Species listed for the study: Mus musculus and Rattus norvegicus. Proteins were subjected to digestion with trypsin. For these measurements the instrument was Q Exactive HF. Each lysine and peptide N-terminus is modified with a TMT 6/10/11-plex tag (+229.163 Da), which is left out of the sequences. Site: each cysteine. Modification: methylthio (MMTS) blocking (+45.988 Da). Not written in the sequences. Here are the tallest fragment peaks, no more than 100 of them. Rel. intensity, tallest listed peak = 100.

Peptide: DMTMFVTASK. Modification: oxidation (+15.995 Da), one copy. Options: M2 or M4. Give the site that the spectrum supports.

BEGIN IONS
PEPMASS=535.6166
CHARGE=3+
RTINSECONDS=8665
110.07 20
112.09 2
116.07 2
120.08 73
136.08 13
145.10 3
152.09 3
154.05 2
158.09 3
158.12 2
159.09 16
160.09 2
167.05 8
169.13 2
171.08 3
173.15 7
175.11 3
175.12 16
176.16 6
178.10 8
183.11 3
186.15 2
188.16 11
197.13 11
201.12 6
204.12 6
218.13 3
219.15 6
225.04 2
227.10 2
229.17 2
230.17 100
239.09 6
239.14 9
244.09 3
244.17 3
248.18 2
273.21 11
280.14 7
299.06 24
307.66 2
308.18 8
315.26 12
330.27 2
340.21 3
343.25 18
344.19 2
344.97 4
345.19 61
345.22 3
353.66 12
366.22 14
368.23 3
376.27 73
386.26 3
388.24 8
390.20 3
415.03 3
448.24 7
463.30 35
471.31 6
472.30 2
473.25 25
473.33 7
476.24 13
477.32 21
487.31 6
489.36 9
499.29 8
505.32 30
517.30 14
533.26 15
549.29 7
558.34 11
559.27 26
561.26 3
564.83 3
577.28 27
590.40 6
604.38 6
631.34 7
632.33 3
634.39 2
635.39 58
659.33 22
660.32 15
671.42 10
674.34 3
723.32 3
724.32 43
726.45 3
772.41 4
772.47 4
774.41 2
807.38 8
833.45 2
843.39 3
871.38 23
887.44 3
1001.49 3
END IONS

DMTM[Oxidation]FVTASK, modified at M4. M4, not M2, is consistent with b2 at 476.24 and b3 at 577.28.

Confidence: almost certain, 99%
Fragment matches: imm F (120.08), cleaved tag (230.17), b1 (345.19), y1 (376.27), a2 (448.24), y2 (463.30), b2 (476.24), a3 (549.29), b3-H2O (559.27), b3 (577.28), y4 (635.39), b4-CH4SO (660.32), b4 (724.32), b5-CH4SO (807.38), a5 (843.39), b5 (871.38)